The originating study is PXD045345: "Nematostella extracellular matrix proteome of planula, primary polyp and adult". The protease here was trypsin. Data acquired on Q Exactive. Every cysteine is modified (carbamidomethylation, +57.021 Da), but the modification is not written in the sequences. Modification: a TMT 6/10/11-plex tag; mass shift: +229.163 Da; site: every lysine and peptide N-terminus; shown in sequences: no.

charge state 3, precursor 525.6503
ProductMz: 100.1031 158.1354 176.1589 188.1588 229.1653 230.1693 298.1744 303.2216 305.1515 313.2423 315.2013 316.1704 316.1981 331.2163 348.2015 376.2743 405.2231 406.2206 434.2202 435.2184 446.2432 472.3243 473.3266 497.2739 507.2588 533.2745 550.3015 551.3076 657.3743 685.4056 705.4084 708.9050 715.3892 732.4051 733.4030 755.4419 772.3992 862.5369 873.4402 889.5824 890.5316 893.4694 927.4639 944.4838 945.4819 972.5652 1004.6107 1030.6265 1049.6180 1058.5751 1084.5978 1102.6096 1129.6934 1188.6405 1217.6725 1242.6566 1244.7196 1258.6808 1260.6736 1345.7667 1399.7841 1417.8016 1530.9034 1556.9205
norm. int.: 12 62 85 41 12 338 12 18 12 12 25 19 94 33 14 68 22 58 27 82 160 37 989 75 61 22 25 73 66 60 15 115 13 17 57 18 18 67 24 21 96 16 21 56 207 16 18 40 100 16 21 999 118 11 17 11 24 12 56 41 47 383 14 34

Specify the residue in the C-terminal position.
It is lysine (K).

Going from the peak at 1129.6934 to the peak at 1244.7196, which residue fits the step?
It works out to 115.0262, which fits aspartate (D) (residue mass 115.0269).

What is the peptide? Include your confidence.
#1 TDSKPDPK: secure, 99%

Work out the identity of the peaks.
1102.61 (b6); 473.33 (y2); 230.17 (tag ion); 446.24 (b2); 1129.69 (y6); 890.53 (b4); 376.27 (y1); 862.54 (a4); 657.37 (DSKP internal); 685.41 (y4); 331.22 (b1); 1244.72 (y7); 533.27 (b3); 1084.60 (b6-H2O); 303.22 (a1)

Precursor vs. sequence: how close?
The calculated m/z comes out at 525.6501, for an error of +0.4 ppm.

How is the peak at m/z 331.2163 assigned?
m/z 331.2163 represents b1, namely the first residue (T), charge 1+.

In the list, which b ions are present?
b1, b2, b3, b4 and b6.